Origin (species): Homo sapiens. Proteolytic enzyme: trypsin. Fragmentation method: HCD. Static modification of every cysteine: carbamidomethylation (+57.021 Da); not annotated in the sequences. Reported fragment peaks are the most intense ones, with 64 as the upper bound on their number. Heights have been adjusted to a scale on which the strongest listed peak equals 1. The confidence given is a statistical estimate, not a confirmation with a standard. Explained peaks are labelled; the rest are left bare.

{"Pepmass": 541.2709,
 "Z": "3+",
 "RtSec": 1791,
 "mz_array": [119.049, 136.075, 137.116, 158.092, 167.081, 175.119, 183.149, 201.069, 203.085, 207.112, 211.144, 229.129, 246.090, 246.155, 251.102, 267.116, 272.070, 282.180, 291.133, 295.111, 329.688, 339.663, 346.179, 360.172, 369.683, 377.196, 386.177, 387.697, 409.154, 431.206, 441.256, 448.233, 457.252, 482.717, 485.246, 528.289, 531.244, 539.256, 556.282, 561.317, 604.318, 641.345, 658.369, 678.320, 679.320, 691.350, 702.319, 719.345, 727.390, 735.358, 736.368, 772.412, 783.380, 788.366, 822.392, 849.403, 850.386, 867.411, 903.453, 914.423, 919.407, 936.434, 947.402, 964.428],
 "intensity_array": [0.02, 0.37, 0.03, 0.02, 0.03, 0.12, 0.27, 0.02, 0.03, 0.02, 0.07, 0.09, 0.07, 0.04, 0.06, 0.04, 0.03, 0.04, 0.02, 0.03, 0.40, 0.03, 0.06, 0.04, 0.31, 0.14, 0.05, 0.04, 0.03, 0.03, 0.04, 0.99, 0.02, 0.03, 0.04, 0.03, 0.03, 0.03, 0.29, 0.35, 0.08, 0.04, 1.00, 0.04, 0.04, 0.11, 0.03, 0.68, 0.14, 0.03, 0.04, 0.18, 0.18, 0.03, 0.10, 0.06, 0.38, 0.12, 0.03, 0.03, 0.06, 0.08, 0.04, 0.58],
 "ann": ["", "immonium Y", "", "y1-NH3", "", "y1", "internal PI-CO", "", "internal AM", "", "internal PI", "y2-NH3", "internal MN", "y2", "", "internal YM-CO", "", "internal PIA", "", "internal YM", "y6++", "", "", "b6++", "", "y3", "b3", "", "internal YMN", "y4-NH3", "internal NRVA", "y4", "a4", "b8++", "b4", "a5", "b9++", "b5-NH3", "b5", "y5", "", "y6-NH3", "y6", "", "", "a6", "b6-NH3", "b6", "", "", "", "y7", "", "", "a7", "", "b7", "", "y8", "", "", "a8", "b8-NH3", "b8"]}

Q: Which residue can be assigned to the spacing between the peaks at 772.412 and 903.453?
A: Peak-to-peak difference 131.041; matches methionine (M), residue mass 131.040.

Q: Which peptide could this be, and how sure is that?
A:
* DNRVAYMNPIAMAR | almost certain, 99%

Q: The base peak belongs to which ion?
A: The ion at m/z 658.369 is y6, corresponding to the last 6 residues (PIAMAR), charge 1+.

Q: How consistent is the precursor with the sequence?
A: Referenced to the computed m/z of 541.2694, the error is +2.7 ppm.